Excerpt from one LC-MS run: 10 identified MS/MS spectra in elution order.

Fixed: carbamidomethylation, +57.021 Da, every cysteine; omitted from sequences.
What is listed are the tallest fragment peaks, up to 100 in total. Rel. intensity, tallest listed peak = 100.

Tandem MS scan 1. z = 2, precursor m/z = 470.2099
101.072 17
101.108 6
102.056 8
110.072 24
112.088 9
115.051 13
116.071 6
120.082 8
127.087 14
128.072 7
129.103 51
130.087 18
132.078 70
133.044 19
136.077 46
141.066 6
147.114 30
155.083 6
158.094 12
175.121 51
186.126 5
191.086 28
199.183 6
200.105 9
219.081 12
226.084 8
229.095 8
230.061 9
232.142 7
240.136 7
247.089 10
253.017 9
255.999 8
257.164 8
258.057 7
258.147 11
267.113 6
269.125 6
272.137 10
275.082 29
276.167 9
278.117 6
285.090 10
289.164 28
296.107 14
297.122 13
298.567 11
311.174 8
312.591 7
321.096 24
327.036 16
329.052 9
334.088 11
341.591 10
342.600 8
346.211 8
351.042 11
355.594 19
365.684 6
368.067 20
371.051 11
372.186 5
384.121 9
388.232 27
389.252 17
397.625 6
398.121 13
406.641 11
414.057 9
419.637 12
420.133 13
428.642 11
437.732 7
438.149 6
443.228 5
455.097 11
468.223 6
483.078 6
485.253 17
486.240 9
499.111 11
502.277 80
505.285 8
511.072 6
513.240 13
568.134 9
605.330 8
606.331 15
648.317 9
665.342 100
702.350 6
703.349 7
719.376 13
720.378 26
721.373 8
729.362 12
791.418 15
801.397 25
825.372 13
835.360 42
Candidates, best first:
* NCYNVNR (99%)
Explained peaks: 112.088 = immonium R-NH3, 133.044 = immonium C(cam), 136.077 = immonium Y, 158.094 = y1-NH3, 175.121 = y1, 247.089 = a2, 258.057 = b2-NH3, 272.137 = y2-NH3, 275.082 = b2, 289.164 = y2, 388.232 = y3, 420.133 = b3-H2O, 438.149 = b3, 485.253 = y4-NH3, 502.277 = y4, 648.317 = y5-NH3, 665.342 = y5, 825.372 = y6

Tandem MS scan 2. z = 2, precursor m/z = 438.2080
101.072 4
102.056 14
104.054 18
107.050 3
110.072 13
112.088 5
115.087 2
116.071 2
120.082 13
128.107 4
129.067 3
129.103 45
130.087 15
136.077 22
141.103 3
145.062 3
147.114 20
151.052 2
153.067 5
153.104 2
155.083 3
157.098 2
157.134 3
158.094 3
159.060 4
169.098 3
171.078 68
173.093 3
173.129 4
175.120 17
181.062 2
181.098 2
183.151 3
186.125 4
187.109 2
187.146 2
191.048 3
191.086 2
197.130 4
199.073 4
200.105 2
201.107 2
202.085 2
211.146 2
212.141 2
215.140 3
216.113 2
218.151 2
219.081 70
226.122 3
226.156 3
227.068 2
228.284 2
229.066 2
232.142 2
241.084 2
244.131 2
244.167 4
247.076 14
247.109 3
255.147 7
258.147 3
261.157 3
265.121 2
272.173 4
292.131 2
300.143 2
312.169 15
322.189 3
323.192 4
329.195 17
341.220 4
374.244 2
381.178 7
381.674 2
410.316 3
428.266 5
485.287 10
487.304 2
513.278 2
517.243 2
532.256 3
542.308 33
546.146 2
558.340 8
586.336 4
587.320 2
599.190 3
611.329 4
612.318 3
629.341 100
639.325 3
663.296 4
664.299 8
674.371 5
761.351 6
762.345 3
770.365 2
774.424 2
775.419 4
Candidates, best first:
* DMSGGVGPR (99%)
Explained peaks: 104.054 = immonium M, 112.088 = immonium R-NH3, 129.103 = int GV-CO, 145.062 = int SG, 155.083 = int GP, 157.098 = int GV, 158.094 = y1-NH3, 175.120 = y1, 202.085 = int SGG, 219.081 = a2, 229.066 = b2-H2O, 247.076 = b2, 255.147 = y2-NH3, 272.173 = y2, 312.169 = y3-NH3, 329.195 = y3, 428.266 = y4, 485.287 = y5, 542.308 = y6, 611.329 = y7-H2O, 612.318 = y7-NH3, 629.341 = y7

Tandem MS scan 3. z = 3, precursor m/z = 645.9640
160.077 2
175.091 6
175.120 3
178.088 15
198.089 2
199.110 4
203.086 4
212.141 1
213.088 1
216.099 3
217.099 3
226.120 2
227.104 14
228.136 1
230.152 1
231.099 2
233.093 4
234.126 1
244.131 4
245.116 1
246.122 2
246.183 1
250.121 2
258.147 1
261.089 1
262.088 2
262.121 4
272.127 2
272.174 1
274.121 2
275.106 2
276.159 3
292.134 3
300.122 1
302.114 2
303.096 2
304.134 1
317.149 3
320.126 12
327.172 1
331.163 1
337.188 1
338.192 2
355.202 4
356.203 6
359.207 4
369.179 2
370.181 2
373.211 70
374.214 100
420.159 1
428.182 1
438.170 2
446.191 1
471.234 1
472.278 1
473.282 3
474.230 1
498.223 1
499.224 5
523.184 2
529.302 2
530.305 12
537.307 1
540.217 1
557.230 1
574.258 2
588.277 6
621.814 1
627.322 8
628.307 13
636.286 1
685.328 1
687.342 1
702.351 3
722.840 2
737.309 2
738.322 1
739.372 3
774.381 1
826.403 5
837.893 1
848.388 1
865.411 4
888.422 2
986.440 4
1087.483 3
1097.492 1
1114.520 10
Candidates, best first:
* FNTESDKPENSVNDSPR (90%)
Explained peaks: 175.120 = y1, 234.126 = a2, 262.121 = b2, 272.174 = y2, 359.207 = y3, 474.230 = y4, 588.277 = y5, 621.814 = y11 2+, 687.342 = y6, 722.840 = y13 2+, 774.381 = y7, 837.893 = y15 2+, 888.422 = y8, 1097.492 = y10-NH3, 1114.520 = y10
Probably co-isolated: MATCSSDQYVK, 2+, precursor 645.28. Ions: 203.086 = b2, 246.183 = y2, 304.134 = b3, 537.307 = y4, 739.372 = y6, 826.403 = y7, 1087.483 = y9

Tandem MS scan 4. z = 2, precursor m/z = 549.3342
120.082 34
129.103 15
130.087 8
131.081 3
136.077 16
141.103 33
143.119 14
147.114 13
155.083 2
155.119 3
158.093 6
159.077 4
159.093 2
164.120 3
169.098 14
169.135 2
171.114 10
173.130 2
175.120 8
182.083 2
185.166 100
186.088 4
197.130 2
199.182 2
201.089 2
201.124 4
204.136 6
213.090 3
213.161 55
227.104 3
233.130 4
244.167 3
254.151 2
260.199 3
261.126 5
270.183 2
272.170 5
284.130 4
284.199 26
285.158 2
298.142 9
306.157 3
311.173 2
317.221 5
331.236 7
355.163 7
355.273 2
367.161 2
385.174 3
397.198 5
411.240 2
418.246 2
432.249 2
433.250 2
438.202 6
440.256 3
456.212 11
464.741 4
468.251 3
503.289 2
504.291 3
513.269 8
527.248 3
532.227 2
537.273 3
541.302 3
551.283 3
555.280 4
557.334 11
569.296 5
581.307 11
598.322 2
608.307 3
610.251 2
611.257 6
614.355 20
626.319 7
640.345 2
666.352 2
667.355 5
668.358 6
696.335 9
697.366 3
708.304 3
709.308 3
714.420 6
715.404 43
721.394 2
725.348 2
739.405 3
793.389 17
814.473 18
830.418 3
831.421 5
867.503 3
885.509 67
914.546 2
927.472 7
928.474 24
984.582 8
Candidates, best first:
* IVAVTGPEAIK (99%)
Explained peaks: 129.103 = y1-H2O, 130.087 = y1-NH3, 131.081 = int TG-CO, 143.119 = int VA-CO, 147.114 = y1, 155.083 = int GP, 159.077 = int TG, 171.114 = int VA, 173.130 = int VT-CO, 185.166 = a2, 201.089 = int EA, 201.124 = int VT, 213.161 = b2, 227.104 = int PE, 260.199 = y2, 270.183 = int VAV, 284.199 = b3, 298.142 = int PEA, 331.236 = y3, 355.163 = int GPEA, 385.174 = int TGPE, 557.334 = y5, 614.355 = y6, 715.404 = y7, 814.473 = y8, 867.503 = y9-H2O, 885.509 = y9, 984.582 = y10
Probably co-isolated: APPYYADLGK, 2+, precursor 547.78. Ions: 169.098 = b2, 204.136 = y2, 317.221 = y3, 432.249 = y4, 503.289 = y5, 666.352 = y6

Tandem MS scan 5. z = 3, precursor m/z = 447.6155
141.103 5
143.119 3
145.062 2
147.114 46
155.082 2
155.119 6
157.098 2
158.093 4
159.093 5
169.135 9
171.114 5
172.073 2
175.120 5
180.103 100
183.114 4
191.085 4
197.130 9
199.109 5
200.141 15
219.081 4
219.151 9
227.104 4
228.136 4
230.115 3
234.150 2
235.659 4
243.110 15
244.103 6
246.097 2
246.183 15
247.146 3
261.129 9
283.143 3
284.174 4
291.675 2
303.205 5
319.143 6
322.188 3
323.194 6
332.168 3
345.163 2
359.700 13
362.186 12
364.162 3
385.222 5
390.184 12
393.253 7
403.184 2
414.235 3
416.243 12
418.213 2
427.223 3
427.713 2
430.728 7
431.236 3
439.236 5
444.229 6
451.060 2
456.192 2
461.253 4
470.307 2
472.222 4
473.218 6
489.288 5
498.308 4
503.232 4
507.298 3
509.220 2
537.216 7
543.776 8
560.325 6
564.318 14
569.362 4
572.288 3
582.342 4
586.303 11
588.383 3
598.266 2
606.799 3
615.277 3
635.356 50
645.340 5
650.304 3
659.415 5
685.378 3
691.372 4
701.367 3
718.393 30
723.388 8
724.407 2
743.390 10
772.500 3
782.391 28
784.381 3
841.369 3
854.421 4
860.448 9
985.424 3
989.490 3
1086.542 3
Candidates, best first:
* KQQIALATQLVK (90%)
Explained peaks: 147.114 = y1, 246.183 = y2, 385.222 = b3, 470.307 = y4-NH3, 498.308 = b4, 588.383 = y5, 659.415 = y6, 772.500 = y7

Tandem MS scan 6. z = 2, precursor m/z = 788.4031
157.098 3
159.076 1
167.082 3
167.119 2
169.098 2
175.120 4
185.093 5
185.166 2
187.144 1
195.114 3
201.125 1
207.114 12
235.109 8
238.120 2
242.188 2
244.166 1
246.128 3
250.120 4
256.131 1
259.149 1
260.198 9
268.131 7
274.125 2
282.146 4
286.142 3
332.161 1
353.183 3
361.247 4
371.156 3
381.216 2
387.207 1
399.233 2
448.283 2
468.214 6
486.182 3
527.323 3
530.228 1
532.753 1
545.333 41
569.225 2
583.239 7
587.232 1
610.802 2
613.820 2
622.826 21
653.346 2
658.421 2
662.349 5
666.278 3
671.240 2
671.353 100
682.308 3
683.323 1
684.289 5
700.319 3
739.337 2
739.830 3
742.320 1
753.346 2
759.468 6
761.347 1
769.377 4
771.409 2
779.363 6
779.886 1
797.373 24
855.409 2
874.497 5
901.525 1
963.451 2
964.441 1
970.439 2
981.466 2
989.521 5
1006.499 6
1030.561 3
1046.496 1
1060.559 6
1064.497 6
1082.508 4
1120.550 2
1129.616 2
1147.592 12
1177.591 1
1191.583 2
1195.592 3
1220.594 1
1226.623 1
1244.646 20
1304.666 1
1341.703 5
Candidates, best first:
* YAPPSADDTIPSTLK (99%)
Explained peaks: 157.098 = int PS-CO, 159.076 = int SA, 167.082 = int PS-H2O, 167.119 = int PP-CO, 169.098 = int AP, 185.093 = int PS, 195.114 = int PP, 207.114 = a2, 235.109 = b2, 238.120 = int PSA-H2O, 242.188 = y2-H2O, 256.131 = int PSA, 260.198 = y2, 268.131 = int PST-H2O, 282.146 = int PPS, 286.142 = int PST, 332.161 = b3, 353.183 = int APPS, 361.247 = y3, 371.156 = int PSAD, 448.283 = y4, 468.214 = int PPSAD, 527.323 = y5-H2O, 545.333 = y5, 583.239 = int PPSADD, 587.232 = int PSADDT, 613.820 = y12-H2O 2+, 622.826 = y12 2+, 658.421 = y6, 662.349 = y13-H2O 2+, 671.353 = y13 2+, 759.468 = y7, 779.886 = p-NH3 2+, 874.497 = y8, 989.521 = y9, 1060.559 = y10, 1147.592 = y11, 1244.646 = y12, 1341.703 = y13

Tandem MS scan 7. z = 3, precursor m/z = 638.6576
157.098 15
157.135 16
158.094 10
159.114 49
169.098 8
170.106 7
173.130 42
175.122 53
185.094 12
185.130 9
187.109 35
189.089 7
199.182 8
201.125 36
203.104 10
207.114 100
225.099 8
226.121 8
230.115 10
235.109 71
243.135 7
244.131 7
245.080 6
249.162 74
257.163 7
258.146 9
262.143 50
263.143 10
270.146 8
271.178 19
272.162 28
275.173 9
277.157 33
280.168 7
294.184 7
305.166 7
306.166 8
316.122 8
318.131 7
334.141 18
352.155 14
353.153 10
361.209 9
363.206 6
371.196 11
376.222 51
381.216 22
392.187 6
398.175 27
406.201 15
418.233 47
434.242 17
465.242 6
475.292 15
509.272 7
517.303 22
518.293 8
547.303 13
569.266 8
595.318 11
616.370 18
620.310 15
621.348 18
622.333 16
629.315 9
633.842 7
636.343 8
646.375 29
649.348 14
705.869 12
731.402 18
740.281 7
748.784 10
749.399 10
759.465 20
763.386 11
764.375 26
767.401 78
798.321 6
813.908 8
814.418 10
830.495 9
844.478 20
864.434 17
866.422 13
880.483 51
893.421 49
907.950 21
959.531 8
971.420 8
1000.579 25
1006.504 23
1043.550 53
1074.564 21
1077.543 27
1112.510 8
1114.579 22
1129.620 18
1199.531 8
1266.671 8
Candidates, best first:
* VSTTDGSHEGVLDVVGVDK (99%)
Explained peaks: 159.114 = a2, 169.098 = b2-H2O, 187.109 = b2, 244.131 = y2-H2O, 262.143 = y2, 270.146 = b3-H2O, 361.209 = y3, 371.196 = b4-H2O, 418.233 = y4, 517.303 = y5, 616.370 = y6, 633.842 = y12 2+, 705.869 = y14 2+, 731.402 = y7, 763.386 = y15 2+, 813.908 = y16 2+, 844.478 = y8, 864.434 = y17 2+, 907.950 = y18 2+, 971.420 = b10, 1000.579 = y10, 1129.620 = y11, 1266.671 = y12
Probably co-isolated: TTDEAIVLVCR, 2+, precursor 638.84. Ions: 175.122 = y1, 203.104 = b2, 318.131 = b3, 547.303 = y4, 646.375 = y5, 759.465 = y6, 830.495 = y7, 1074.564 = y9

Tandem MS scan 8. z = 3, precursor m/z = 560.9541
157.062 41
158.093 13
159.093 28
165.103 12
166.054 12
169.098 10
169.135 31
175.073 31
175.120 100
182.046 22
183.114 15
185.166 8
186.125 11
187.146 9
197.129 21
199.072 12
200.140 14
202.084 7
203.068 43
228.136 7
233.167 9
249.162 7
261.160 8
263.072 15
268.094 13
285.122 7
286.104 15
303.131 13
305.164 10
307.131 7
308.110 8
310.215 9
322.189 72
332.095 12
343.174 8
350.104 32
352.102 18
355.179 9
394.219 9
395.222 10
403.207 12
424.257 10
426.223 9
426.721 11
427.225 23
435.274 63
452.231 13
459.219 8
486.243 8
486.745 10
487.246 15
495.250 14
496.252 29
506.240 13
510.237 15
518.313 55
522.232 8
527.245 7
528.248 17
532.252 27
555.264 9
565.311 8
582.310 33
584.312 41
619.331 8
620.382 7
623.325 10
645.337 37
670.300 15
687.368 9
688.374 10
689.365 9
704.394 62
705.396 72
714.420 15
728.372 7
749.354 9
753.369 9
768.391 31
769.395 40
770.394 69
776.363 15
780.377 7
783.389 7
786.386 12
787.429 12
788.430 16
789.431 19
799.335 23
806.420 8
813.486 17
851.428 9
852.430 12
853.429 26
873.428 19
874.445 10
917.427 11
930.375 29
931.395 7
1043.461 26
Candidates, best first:
* QVTLPVLMEDENHR (99%)
Explained peaks: 158.093 = y1-NH3, 175.120 = y1, 200.140 = a2, 228.136 = b2, 424.257 = b4-H2O, 426.223 = y3, 522.232 = y8 2+, 555.264 = y4, 620.382 = b6-H2O, 670.300 = y5, 768.391 = y13-NH3 2+, 799.335 = y6, 930.375 = y7, 1043.461 = y8

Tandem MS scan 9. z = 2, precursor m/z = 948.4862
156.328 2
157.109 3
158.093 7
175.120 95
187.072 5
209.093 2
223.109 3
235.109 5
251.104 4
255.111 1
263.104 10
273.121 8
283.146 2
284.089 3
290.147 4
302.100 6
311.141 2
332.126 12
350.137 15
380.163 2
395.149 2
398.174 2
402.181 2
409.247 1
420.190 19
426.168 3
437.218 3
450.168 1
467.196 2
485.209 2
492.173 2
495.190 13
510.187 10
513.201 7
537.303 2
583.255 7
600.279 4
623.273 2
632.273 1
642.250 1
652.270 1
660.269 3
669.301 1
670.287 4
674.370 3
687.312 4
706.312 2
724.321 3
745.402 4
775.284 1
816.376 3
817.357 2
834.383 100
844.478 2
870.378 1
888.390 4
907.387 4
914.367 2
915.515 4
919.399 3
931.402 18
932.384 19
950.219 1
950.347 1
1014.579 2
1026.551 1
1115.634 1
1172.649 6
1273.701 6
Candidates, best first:
* (pyro)-QPGEDITGTVAVAHQYVK (90%)
Explained peaks: 209.093 = b2, 409.247 = y3, 492.173 = b5-H2O, 510.187 = b5, 537.303 = y4, 623.273 = b6, 674.370 = y5, 706.312 = b7-H2O, 724.321 = b7, 745.402 = y6, 844.478 = y7, 915.515 = y8, 1014.579 = y9, 1115.634 = y10, 1172.649 = y11, 1273.701 = y12

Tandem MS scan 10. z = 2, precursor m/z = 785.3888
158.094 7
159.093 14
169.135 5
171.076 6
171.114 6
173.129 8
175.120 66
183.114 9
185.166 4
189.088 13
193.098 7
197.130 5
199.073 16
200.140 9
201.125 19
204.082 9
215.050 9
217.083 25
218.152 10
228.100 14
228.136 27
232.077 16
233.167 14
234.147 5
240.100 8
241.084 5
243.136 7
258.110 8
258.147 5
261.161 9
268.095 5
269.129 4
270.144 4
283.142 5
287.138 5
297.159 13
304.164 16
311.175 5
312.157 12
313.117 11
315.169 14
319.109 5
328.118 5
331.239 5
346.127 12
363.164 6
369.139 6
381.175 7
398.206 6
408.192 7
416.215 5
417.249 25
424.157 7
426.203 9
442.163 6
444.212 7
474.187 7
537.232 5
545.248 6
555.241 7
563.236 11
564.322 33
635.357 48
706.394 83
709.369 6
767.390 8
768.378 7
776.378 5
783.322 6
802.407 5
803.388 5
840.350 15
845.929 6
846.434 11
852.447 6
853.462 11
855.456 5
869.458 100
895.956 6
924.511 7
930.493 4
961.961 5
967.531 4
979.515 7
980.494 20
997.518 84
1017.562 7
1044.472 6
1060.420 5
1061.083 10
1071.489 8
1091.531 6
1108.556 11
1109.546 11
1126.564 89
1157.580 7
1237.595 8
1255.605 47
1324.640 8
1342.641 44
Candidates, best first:
* GGLSEEQYAAFLER (99%)
Explained peaks: 158.094 = y1-NH3, 171.114 = int GL, 173.129 = int LS-CO, 175.120 = y1, 183.114 = int LS-H2O, 189.088 = int SE-CO, 199.073 = int SE-H2O, 200.140 = a3, 201.125 = int LS, 217.083 = int SE, 228.136 = b3, 233.167 = int FL-CO, 240.100 = int EQ-H2O, 243.136 = int LE, 258.110 = int EQ, 258.147 = int GLS, 261.161 = int FL, 287.138 = y2-NH3, 297.159 = b4-H2O, 304.164 = y2, 315.169 = b4, 328.118 = int SEE-H2O, 346.127 = int SEE, 416.215 = a5, 417.249 = y3, 426.203 = b5-H2O, 444.212 = b5, 474.187 = int SEEQ, 555.241 = b6-H2O, 564.322 = y4, 635.357 = y5, 706.394 = y6, 776.378 = p-H2O 2+, 869.458 = y7, 979.515 = y8-H2O, 980.494 = y8-NH3, 997.518 = y8, 1108.556 = y9-H2O, 1126.564 = y9, 1237.595 = y10-H2O, 1255.605 = y10, 1342.641 = y11

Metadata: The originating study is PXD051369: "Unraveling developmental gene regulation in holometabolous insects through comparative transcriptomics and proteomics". The origin of the sample is Bombyx mori. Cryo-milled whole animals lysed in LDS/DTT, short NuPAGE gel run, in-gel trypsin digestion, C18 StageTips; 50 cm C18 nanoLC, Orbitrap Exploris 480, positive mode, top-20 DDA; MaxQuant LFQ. Conditions of this sample: material: whole animal; time: egg, freshly laid (white); stage: egg. Proteins were digested with trypsin. The instrument in this experiment was Orbitrap Exploris 480; ions were fragmented by HCD.